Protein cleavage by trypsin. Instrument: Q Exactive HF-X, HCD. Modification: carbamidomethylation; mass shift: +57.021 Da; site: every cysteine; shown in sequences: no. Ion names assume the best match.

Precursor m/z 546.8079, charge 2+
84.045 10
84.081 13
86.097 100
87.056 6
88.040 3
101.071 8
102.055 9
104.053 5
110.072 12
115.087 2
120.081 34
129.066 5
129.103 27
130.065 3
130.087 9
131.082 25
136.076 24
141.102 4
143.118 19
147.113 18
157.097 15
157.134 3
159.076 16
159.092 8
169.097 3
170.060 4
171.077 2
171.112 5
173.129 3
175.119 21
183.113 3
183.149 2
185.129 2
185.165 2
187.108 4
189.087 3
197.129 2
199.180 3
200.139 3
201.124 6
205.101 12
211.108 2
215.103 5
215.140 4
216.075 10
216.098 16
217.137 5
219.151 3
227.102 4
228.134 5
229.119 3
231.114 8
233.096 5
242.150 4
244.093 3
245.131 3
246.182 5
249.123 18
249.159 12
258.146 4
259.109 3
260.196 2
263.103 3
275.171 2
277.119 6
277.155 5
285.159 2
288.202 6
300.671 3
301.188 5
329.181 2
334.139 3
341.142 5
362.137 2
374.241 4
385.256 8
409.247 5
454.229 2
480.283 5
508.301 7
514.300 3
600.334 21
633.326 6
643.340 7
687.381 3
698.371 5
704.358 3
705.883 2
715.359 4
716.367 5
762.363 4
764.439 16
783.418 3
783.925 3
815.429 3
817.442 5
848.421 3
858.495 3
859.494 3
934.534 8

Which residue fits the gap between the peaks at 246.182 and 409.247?
A gap of 163.065 fits tyrosine (Y), residue mass 163.063.

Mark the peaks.
- y1 +K, 147.113
- y2 +V, 246.182
- y3 +Y, 409.247
- y4 +A, 480.283
- y7 +GNI, 764.439
- y9 +GI, 934.534
- b2 +SA, 159.076
- b3 +G, 216.098
- b4 +I, 329.181
- y1-H2O, 129.103
- y1-NH3, 130.087
- a2, 131.082
- a4, 301.188
- int GIG, 228.134
- int AGI, 242.150
- immonium K-NH3, 84.081
- immonium L/I, 86.097
- immonium N, 87.056
- immonium Y, 136.076

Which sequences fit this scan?
SAGIGNIAYVK, near certain, 99%

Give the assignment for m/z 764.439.
m/z 764.439 corresponds to y7, i.e. the last 7 residues (GNIAYVK), charge 1+.

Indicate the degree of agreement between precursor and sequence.
The mass error is +3.4 ppm, as the calculated m/z is 546.8060.

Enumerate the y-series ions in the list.
y1, y2, y3, y4, y7 and y9.